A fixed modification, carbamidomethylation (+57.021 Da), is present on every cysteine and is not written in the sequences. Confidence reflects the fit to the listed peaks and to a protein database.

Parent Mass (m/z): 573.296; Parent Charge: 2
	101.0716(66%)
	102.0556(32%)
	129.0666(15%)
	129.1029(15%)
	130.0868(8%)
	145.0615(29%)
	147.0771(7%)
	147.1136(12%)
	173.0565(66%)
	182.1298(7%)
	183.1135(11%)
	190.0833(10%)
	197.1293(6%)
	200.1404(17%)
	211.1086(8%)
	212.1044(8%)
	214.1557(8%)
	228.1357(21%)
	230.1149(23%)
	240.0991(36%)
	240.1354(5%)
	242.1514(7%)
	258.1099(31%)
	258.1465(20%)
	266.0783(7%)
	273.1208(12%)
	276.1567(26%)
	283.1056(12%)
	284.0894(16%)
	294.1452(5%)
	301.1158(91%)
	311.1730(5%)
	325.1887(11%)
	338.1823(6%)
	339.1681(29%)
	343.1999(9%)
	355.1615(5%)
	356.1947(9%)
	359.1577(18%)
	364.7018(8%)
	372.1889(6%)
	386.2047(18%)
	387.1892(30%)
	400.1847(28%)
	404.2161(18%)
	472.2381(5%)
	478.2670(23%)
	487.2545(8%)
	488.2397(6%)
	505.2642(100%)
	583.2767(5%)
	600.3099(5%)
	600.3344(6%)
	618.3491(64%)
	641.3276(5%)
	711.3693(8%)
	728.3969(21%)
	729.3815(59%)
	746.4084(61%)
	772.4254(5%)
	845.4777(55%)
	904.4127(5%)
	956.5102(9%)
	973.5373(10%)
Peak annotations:
y1 147.11
y2 276.16
y3 404.22
y4 505.26
y5 618.35
y6 746.41
y7 845.48
y8 973.54
b1 173.06
b2 301.12
b3 400.18
b5 641.33
y1-H2O 129.10
y1-NH3 130.09
y2-H2O 258.15
y3-H2O 386.20
y3-NH3 387.19
y4-H2O 487.25
y4-NH3 488.24
y5-H2O 600.33
y6-H2O 728.40
y6-NH3 729.38
y6-H2O++ 364.70
y8-NH3 956.51
y8-H2O++ 478.27
b2-H2O 283.11
b2-NH3 284.09
a1 145.06
a2 273.12
a3 372.19
int QV-CO 200.14
int TQ-H2O 212.10
int QI-CO 214.16
int QV 228.14
int TQ 230.11
int QE-H2O 240.10
int QI 242.15
int QE 258.11
int QIT-H2O 325.19
int QIT 343.20
int QVQ 356.19
int TQE 359.16
imm(Q) 101.07
imm(E) 102.06
Ranking:
  (+43.01)-EQVQITQEK, probability 0.99
Chemical formula: C47H80N14O19; Calculated mass: 1144.5724 Da; Explained intensity: 88%; Cleavages seen: 8 of 8; Observed mass: 1144.577 Da; Stretches of unproven order: none

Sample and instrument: Organism of origin: Homo sapiens. The sample: clinical group: histologically normal; time: adult; material: heart; extract: basic reversed-phase peptide fractionation; method: basic reversed-phase fractionation, LTQ Orbitrap Velos; fraction: 15. Digestion enzyme: trypsin. Fragmented by HCD.